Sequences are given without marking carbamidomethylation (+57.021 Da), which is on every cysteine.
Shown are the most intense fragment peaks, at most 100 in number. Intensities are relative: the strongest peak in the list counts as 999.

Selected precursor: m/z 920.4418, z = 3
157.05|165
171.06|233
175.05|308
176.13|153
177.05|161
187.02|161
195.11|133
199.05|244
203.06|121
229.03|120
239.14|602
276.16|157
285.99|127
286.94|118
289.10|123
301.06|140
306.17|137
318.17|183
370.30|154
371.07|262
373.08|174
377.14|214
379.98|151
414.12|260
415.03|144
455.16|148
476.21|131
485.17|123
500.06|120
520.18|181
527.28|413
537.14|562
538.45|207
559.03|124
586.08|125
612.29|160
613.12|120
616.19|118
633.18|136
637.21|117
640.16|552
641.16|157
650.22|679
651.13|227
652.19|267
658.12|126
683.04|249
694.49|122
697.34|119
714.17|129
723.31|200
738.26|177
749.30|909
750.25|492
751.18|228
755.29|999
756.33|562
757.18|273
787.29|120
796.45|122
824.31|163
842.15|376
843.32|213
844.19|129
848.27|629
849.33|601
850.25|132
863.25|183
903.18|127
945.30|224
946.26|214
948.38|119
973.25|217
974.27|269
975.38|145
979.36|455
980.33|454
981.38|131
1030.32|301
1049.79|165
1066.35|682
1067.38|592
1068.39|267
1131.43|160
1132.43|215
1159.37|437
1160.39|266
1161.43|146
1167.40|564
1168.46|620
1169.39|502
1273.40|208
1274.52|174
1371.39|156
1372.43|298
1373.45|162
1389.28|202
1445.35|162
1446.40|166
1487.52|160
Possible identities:
#1 RQEIIDSMGENNGFTSMVVLCTTR as its M+1 isotope (prob. 50%)
#2 RQEIIDSMGENN(+0.98)GFTSMVVLCTTR (prob. 35%)
From protein: Putative major head protein (ORF122, F1D1E5)
Peak annotations for the leading candidate: 175.05: y1; 276.16: y2; 377.14: y3; 537.14: y4; 650.22: y5; 749.30: y6; 848.27: y7; 979.36: y8; 1066.35: y9; 1167.40: y10; 414.12: b3; 527.28: b4; 640.16: b5; 755.29: b6; 842.15: b7; 973.25: b8; 1030.32: b9; 1159.37: b10; 1273.40: b11; 637.21: b11²⁺; 694.49: b12²⁺; 796.45: b14²⁺; 633.18: y5-NH3; 738.26: b6-NH3; 824.31: b7-H2O; 787.29: b14-H2O²⁺; 945.30: a8; 1131.43: a10; 641.16: b5 13C; 651.13: y5 13C; 750.25: y6 13C; 756.33: b6 13C; 843.32: b7 13C; 1160.39: b10 13C; 1274.52: b11 13C

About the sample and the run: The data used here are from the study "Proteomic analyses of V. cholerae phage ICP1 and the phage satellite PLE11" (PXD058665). Organisms in this study: Vibrio cholerae O1 biovar El Tor str. N16961 and Vibrio phage ICP1_2006_E. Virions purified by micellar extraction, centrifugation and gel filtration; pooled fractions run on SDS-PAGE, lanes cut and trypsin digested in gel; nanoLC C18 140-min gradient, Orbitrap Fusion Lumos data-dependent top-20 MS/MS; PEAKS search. Sample details: strain: ICP1_2006_Dha_E deltaCRISPR deltacas2-3; material: purified ICP1 virions; genotype: PLE-negative host; treatment: infection with ICP1_2006_Dha_E deltaCRISPR deltacas2-3 at MOI 2.5. For digestion, trypsin was used. Peptides were fragmented with HCD and the spectra were recorded on Orbitrap Fusion Lumos. Fragment tolerance: 0.5 m/z.